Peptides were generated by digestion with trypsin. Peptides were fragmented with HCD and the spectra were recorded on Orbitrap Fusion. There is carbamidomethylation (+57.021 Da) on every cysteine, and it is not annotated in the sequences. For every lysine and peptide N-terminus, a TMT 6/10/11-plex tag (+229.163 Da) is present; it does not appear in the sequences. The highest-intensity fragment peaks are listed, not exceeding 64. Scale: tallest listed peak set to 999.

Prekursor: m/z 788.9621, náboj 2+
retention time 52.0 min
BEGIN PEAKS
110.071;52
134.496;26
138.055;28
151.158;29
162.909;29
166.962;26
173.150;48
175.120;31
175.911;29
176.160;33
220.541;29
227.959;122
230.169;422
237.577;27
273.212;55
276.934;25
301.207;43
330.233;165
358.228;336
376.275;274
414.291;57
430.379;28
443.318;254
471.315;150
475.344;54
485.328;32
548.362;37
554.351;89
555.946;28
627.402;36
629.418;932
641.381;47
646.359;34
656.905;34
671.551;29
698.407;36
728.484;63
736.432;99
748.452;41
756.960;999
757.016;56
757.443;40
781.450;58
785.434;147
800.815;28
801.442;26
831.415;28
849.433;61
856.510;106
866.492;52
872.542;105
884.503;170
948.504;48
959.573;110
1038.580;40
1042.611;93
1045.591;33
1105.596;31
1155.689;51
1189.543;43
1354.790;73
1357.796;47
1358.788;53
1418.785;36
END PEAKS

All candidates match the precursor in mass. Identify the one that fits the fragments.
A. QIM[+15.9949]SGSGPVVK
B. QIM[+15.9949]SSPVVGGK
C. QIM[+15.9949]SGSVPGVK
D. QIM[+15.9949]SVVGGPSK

C (QIM[+15.9949]SGSVPGVK). Matching b and y ions: 8 for A, 5 for B, 10 for C and 5 for D.

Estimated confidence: almost certain
What each peak is: 756.960 parent-CH4SO^2, 629.418 y4, 230.169 cleaved tag, 358.228 b1, 376.275 y1, 443.318 a2, 884.503 b7-CH4SO, 330.233 a1, 471.315 b2, 785.434 b6-CH4SO, 959.573 y8, 872.542 y7, 1042.611 y9-CH4SO, 554.351 b3-CH4SO, 728.484 y5, 849.433 b6, 475.344 y2, 1155.689 y10-CH4SO, 948.504 b7, 641.381 b4-CH4SO, 1038.580 b9-CH4SO, 698.407 b5-CH4SO